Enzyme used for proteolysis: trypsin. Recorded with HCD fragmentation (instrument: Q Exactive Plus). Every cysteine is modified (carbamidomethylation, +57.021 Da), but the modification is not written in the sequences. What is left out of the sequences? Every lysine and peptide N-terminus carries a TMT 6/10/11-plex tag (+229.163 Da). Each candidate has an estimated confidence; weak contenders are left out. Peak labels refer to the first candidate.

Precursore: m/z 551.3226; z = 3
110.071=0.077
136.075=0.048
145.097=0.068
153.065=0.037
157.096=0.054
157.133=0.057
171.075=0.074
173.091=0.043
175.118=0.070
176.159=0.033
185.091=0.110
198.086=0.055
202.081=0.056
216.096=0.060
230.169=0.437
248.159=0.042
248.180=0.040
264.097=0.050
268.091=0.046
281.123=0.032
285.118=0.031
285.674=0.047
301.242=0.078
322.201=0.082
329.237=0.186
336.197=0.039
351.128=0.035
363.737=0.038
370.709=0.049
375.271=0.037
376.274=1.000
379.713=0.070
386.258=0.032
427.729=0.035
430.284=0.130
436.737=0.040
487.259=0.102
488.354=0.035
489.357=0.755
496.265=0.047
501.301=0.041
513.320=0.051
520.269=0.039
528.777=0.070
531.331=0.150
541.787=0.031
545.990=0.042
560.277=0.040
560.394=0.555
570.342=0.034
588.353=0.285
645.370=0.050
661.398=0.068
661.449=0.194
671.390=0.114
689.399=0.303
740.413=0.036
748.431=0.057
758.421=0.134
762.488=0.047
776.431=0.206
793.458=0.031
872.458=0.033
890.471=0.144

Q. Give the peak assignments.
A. 376.274 y1 +K, 489.357 y2 +I, 560.394 y3 +A, 762.488 y5 +TT, 329.237 b1 +V, 430.284 b2 +T, 531.331 b3 +T, 588.353 b4 +G, 689.399 b5 +T, 776.431 b6 +S, 890.471 b7 +N, 513.320 b3-H2O, 570.342 b4-H2O, 671.390 b5-H2O, 758.421 b6-H2O, 872.458 b7-H2O, 301.242 a1, 748.431 a6, 145.097 internal-TA-CO, 173.091 internal-TA, 198.086 internal-NT-H2O, 202.081 internal-SN, 216.096 internal-NT, 230.169 intact tag

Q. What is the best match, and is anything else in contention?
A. VTTGTSNTTAIK (prob. 99%)